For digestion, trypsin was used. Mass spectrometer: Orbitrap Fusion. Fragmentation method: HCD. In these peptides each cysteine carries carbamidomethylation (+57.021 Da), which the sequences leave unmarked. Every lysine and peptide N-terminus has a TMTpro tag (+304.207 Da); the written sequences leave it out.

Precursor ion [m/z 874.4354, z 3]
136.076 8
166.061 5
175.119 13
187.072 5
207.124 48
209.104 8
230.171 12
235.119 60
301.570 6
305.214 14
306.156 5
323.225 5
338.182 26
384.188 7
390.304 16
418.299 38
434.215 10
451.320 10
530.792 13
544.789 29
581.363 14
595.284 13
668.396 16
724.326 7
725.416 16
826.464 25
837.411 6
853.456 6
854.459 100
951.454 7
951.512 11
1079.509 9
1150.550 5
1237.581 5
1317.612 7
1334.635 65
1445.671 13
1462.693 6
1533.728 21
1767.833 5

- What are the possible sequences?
  LYSGEPHAQPSAQNIEQEYR (0.99)

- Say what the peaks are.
  136.076: immonium Y
175.119: y1+
187.072: int GE
207.124: int PH-CO
209.104: int HA
235.119: int PH
305.214: intact tag
306.156: int PHA
338.182: y2+
384.188: int AQPS
390.304: a1+
418.299: b1+
434.215: int PHAQ
544.789: b7++
581.363: b2+
595.284: y4+
668.396: b3+
724.326: y5+
725.416: b4+
826.464: a5+
837.411: y6+
854.459: b5+
951.454: y7+
951.512: b6+
1079.509: y8+
1150.550: y9+
1237.581: y10+
1317.612: y11-NH3+
1334.635: y11+
1445.671: y12-NH3+
1462.693: y12+
1533.728: y13+
1767.833: y15+

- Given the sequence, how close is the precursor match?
  The expected m/z is 874.4354, making the error +0.1 ppm.

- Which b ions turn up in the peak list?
  b1, b2, b3, b4, b5, b6 and b7.

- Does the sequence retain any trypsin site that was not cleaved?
  Zero.